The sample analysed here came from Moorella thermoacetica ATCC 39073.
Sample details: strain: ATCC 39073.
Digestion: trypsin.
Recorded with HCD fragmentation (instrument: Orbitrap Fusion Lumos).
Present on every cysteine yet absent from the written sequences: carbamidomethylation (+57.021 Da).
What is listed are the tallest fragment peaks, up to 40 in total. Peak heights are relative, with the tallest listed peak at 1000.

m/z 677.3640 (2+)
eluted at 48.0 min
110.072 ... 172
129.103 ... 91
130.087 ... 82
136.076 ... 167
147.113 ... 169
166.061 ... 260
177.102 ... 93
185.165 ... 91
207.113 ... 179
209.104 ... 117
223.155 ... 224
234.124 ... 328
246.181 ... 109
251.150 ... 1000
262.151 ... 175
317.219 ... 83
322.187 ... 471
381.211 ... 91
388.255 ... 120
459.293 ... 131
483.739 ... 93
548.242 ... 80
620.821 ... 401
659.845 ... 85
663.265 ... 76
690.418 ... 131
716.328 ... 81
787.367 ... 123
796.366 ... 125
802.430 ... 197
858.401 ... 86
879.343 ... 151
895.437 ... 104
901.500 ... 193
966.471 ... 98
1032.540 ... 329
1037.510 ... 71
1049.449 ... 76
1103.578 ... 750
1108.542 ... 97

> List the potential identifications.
{"LHAMVDEVAAAVK": 0.99}

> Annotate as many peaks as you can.
b(2)+ (251.150) | y(11)+ (1103.578) | b(3)+ (322.187) | y(12)++ (620.821) | y(10)+ (1032.540) | a(2)+ (223.155) | y(8)+ (802.430) | y(9)+ (901.500) | imm(H) (110.072) | y(1)+ (147.113) | y(5)+ (459.293) | b(7)+ (796.366) | y(4)+ (388.255) | internal HA (209.104) | y(2)+ (246.181) | b(8)+ (895.437) | b(9)+ (966.471) | b(11)+ (1108.542) | b(9)++ (483.739) | y(1)-H2O+ (129.103) | y(3)+ (317.219) | y(1)-NH3+ (130.087) | b(10)+ (1037.510)